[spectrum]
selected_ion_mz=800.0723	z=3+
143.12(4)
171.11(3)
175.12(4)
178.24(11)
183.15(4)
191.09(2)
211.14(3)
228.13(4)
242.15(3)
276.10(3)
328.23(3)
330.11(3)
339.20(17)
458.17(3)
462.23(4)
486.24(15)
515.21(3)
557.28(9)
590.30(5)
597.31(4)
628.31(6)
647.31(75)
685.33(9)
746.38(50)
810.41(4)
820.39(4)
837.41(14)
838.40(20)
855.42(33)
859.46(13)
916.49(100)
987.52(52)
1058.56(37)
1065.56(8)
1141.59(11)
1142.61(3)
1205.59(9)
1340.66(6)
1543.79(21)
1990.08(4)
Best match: GLGLDENGVPIQM(ox)AAGLVGQESAR (confident, 99%)
Chemical formula: C100H168N30O36S
Precursor error: -0.3 ppm
Neutral mass: 2397.195 Da
Fragment assignments: 143.12 a2, 171.11 b2, 175.12 y1, 183.15 internal-PI-CO, 211.14 internal-PI, 228.13 b3, 242.15 internal-IQ, 339.20 internal-PIQ, 462.23 y4, 486.24 internal-PIQM(ox), 557.28 internal-PIQM(ox)A, 590.30 y5, 647.31 y6, 746.38 y7, 837.41 b9-H2O, 838.40 b9-NH3, 855.42 b9, 859.46 y8, 916.49 y9, 987.52 y10, 1058.56 y11, 1065.56 b11, 1141.59 y12-CH4SO, 1205.59 y12, 1340.66 b13, 1543.79 y15

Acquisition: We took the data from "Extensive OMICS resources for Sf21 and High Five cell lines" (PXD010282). The study's record names Spodoptera frugiperda and Trichoplusia ni. Proteolytic enzyme: trypsin. Multiply charged fragments may be listed at their singly charged m/z, since the data were charge-deconvoluted.